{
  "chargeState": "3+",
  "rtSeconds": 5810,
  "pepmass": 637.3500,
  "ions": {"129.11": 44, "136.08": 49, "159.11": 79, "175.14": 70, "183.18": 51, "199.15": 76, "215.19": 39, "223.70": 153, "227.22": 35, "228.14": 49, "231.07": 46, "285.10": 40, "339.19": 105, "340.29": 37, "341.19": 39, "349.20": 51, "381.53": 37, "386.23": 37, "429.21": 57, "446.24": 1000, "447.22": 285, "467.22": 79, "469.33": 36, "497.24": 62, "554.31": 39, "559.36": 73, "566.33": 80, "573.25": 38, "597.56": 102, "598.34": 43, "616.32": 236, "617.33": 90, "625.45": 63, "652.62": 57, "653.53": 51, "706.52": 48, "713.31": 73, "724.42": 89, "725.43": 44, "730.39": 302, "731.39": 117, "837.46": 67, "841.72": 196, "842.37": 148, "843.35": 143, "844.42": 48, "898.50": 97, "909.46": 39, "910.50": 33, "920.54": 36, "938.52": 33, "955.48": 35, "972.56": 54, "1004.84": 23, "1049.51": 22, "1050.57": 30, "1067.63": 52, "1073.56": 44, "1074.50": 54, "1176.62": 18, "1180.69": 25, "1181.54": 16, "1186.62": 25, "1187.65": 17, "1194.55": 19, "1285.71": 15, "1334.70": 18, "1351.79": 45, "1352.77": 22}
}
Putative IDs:
- ASPLQQVLTELNGIPSSR | 99%
Theoretical neutral mass: 1909.0269 Da
Intensity explained: 62%
Bond coverage: 13 of 17
Protein match: Ribosomal oxygenase 1 (Riox1, Q9JJF3)
Taxon: Mus musculus
Precursor neutral mass: 1909.028 Da
Residues whose order the peaks leave open: A1-S2, P3-Q5
Assigned peaks:
- y4, 446.24
- y7, 730.39
- y4+i, 447.22
- y6, 616.32
- y4^2, 223.70
- y7+i, 731.39
- y6+i, 617.33
- b7, 724.42
- b2, 159.11
- y5, 559.36
- y1, 175.14
- b8, 837.46
- b6, 625.45
- b5, 497.24
- y4-NH3, 429.21
- y9, 972.56
- b10, 1067.63
- y3, 349.20
- a3, 228.14
- b13, 1351.79
- b7+i, 725.43
- y10, 1073.56
- a4, 341.19
- a5, 469.33
- y9-NH3, 955.48
- b9, 938.52
- b10-NH3, 1050.57
- y11, 1186.62
- b11, 1180.69
- b13+i, 1352.77
- b13-NH3, 1334.70
- y11+i, 1187.65
- b11+i, 1181.54
- y12, 1285.71

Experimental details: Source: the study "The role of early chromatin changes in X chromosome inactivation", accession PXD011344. Sample organism: Mus musculus. Peptides were produced with trypsin as the protease. Run on Orbitrap Fusion, fragmented with HCD. Fragment masses are of low resolution, good to about 0.5 m/z.